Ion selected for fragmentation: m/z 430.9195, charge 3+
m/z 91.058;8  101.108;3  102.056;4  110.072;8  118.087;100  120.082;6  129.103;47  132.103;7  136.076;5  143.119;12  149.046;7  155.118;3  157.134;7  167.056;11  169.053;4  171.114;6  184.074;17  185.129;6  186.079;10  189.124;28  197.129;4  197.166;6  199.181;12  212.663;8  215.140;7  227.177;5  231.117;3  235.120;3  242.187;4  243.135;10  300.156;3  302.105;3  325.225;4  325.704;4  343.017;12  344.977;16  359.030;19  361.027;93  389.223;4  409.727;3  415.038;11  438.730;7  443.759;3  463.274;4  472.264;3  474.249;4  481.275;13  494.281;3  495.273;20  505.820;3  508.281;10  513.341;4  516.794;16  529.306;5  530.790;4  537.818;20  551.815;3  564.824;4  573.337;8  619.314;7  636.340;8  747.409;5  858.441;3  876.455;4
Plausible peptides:
1) KIM[Oxidation]TEKELLAV (0.99)
Chemical formula: C57H103N13O18S; Monoisotopic mass: 1289.7265 Da; Protein match: Flotillin-2 (FLOT2, Q14254); Location: 76-86; Species: Homo sapiens; Order taken from the database: K1-I2, T4-E5
Annotation: 101.108 (a(1)), 102.056 (immonium E), 118.087 (y(1)), 171.114 (y(2)-H2O), 189.124 (y(2)), 242.187 (b(2)), 325.225 (b(3)-CH4SO), 389.223 (b(3)), 438.730 (b(7)++), 472.264 (b(4)-H2O), 495.273 (b(8)++), 551.815 (b(9)++), 619.314 (b(5)), 747.409 (b(6)), 858.441 (b(7)-H2O), 876.455 (b(7))

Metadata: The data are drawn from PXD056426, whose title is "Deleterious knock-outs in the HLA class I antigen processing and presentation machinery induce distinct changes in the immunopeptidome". Origin (species): Homo sapiens. Experimental condition: strain: HAP1; material: cultured cells; extract: HLA class I immunopeptides (W6/32 immunoprecipitation). Peptides analyzed as is, no protease digest. Measured on Q Exactive HF (HCD).